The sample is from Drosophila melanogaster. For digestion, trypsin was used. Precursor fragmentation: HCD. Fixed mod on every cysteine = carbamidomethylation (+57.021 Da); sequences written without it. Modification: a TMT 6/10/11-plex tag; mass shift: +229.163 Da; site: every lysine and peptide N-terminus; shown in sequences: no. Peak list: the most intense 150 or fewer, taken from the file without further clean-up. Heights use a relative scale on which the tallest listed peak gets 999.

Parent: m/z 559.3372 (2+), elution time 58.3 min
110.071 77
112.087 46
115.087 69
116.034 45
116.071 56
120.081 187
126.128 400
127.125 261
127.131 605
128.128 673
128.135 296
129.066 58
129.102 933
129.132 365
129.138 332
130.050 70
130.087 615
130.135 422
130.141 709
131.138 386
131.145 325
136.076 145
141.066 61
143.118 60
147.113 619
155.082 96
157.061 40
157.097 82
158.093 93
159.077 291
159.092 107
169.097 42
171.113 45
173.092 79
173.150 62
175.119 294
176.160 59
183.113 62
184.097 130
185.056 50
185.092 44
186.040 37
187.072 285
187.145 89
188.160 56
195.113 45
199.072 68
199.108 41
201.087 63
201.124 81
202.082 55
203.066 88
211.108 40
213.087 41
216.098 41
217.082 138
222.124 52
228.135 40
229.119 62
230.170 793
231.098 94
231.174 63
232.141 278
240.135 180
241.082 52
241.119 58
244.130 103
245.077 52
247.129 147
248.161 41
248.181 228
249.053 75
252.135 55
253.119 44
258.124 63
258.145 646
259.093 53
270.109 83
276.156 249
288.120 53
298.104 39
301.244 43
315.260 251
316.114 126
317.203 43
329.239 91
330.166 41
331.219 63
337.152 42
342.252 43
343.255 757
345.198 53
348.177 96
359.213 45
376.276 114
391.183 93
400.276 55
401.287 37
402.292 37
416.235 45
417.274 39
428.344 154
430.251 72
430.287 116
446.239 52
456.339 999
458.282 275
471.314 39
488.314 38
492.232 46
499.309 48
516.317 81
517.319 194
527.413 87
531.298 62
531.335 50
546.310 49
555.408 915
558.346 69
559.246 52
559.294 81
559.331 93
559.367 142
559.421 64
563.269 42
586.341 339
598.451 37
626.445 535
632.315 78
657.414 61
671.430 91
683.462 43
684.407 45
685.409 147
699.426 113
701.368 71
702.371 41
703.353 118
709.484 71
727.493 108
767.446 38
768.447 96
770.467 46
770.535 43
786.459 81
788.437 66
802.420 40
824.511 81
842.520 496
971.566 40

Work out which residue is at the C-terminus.
Serine, i.e. S.

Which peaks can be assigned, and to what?
y3 +VAS	276.156
y4 +D	391.183
y5 +T	492.232
y6 +A	563.269
b1 +I	343.255
b2 +L	456.339
b3 +V	555.408
b4 +A	626.445
b5 +T	727.493
b6 +D	842.520
y2-H2O	159.077
y3-H2O	258.145
b5-H2O	709.484
b6-H2O	824.511
a1	315.260
a2	428.344
a3	527.413
a4	598.451
ATD-H2O internal	270.109
ATD internal	288.120
intact tag	230.170
reporter	126.128
reporter	127.125
reporter	127.131
reporter	128.128
reporter	128.135
reporter	129.132
reporter	129.138
reporter	130.135
reporter	130.141
reporter	131.138
reporter	131.145
intact tag isotope	231.174

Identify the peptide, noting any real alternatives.
ILVATDVAS - very strong

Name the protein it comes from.
RNA helicase (Dmel\CG7878, Q7K4L8), residues 582 to 590.

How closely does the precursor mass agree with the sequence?
The calculated m/z comes out at 559.3369, for an error of +0.5 ppm.

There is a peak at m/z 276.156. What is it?
m/z 276.156 is assigned as y3, that is, the last 3 residues (VAS), charge 1+.